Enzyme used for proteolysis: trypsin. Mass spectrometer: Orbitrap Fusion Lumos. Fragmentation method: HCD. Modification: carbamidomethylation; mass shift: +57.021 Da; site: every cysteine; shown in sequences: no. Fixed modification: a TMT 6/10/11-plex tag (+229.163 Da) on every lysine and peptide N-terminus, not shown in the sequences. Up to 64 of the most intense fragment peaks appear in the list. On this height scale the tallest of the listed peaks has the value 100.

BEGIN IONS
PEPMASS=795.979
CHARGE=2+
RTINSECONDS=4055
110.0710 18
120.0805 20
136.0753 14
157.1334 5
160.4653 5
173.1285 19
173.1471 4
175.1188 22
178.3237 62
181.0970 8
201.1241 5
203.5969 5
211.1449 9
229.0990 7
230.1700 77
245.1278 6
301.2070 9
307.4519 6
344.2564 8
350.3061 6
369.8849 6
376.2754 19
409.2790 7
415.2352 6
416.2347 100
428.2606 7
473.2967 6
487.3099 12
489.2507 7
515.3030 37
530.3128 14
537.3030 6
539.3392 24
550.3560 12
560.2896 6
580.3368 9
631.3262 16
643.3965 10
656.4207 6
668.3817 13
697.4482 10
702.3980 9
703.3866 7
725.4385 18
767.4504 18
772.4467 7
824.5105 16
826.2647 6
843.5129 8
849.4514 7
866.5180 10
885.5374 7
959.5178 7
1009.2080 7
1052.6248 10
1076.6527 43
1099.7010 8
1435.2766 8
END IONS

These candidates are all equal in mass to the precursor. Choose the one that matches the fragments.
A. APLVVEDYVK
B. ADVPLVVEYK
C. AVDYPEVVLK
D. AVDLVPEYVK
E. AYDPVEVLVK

It's B: ADVPLVVEYK. Matched b and y fragment ions: 2 for A, 12 for B, 4 for C, 6 for D and 2 for E.

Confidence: 0.99
Annotated peaks:
m/z 416.2347: b2
m/z 230.1700: whole tag
m/z 1076.6527: y7
m/z 515.3030: b3
m/z 539.3392: y2
m/z 376.2754: y1
m/z 767.4504: y4
m/z 725.4385: b5
m/z 824.5105: b6
m/z 530.3128: y7-NH3++
m/z 136.0753: imm(Y)
m/z 668.3817: y3
m/z 487.3099: a3
m/z 866.5180: y5
m/z 697.4482: a5
m/z 1052.6248: b8
m/z 301.2070: b1
m/z 211.1449: int(PL)
m/z 409.2790: int(VPLV)